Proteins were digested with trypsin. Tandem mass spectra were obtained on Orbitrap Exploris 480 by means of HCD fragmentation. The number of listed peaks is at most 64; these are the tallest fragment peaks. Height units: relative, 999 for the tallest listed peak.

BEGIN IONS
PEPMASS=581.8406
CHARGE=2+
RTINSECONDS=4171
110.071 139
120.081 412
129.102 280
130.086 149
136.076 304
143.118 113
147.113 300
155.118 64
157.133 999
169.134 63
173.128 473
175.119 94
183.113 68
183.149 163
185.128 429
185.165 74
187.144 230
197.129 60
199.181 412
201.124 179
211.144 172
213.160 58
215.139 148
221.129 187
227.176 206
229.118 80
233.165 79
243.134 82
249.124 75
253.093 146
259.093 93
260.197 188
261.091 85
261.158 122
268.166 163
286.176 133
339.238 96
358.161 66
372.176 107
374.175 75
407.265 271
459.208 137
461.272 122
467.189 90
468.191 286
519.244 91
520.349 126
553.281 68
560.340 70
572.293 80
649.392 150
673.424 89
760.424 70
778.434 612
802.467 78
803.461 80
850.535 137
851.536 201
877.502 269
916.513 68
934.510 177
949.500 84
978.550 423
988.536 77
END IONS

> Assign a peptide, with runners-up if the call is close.
ALTVEEIFLK
P(correct): 99%

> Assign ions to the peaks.
m/z 120.081: immonium F
m/z 129.102: y1-H2O
m/z 130.086: y1-NH3
m/z 147.113: y1
m/z 157.133: a2
m/z 173.128: TV-CO internal
m/z 183.113: TV-H2O internal
m/z 185.128: b2
m/z 187.144: LT-CO internal
m/z 197.129: LT-H2O internal
m/z 201.124: TV internal
m/z 215.139: LT internal
m/z 229.118: VE internal
m/z 243.134: EI internal
m/z 259.093: EE internal
m/z 260.197: y2
m/z 268.166: b3-H2O
m/z 286.176: b3
m/z 358.161: VEE internal
m/z 372.176: EEI internal
m/z 407.265: y3
m/z 459.208: TVEE internal
m/z 519.244: EEIF internal
m/z 520.349: y4
m/z 649.392: y5
m/z 760.424: y6-H2O
m/z 778.434: y6
m/z 877.502: y7
m/z 978.550: y8
Probable second peptide in the scan: LLMELVSLNK (2+), giving b2 227.176, y2 261.158, y4 461.272, y5 560.340, y6 673.424, y7 802.467